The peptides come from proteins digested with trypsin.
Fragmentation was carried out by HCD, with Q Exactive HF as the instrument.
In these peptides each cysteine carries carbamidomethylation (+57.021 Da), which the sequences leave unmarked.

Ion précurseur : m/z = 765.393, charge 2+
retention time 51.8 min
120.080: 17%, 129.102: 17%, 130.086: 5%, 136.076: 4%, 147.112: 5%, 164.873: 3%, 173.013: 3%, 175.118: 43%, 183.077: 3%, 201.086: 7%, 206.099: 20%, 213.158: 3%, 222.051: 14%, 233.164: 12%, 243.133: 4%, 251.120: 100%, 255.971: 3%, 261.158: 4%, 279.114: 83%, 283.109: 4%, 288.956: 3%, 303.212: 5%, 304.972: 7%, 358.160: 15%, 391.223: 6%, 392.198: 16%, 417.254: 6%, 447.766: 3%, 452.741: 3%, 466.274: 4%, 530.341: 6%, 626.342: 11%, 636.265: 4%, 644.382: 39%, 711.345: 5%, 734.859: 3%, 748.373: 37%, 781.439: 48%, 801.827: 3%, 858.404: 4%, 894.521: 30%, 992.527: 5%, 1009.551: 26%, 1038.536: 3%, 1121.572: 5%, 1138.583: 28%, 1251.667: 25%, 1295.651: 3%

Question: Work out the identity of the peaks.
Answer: 175.118 y1 | 303.212 y2 | 417.254 y3 | 530.341 y4 | 644.382 y5 | 781.439 y6 | 391.223 y6^2 | 894.521 y7 | 447.766 y7^2 | 1009.551 y8 | 1138.583 y9 | 1251.667 y10 | 626.342 y10^2 | 279.114 b2 | 392.198 b3 | 636.265 b5 | 992.527 y8-NH3 | 1121.572 y9-NH3 | 251.120 a2 | 233.164 FI-CO internal | 243.133 IE internal | 261.158 FI internal | 358.160 IED internal | 120.080 imm F

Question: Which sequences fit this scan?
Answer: MFIEDLHNLNKR, probability 0.99

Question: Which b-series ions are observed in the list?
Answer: b2, b3 and b5.

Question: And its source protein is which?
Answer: Large ribosomal subunit protein mL51 (Mrpl51, Q9CPY1), residues 102 to 113.

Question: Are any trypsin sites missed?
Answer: Uncut after K11; total 1.

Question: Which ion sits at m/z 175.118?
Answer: The peak at m/z 175.118 comes from y1, that is, the last residue (R), charge 1+.